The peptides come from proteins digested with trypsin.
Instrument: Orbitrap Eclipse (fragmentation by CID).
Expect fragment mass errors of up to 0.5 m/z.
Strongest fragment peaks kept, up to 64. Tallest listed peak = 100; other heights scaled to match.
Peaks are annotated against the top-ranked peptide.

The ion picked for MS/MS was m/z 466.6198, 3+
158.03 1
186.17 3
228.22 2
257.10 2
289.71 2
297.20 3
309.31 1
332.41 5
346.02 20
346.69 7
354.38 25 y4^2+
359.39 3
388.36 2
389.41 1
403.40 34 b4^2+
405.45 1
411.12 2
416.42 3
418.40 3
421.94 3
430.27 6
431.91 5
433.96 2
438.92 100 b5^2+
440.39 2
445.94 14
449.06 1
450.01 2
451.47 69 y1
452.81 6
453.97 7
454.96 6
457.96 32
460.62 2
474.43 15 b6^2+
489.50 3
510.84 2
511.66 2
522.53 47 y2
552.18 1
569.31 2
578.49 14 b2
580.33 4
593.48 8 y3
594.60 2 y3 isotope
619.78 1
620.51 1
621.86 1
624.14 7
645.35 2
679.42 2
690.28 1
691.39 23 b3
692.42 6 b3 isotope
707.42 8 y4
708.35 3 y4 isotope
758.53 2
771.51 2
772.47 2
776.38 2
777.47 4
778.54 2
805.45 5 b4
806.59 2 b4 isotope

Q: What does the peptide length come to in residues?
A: Number of residues: 7.

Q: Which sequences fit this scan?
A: [TMTpro]-C[Carbamidomethyl]LINAAK[TMTpro], confident, 99%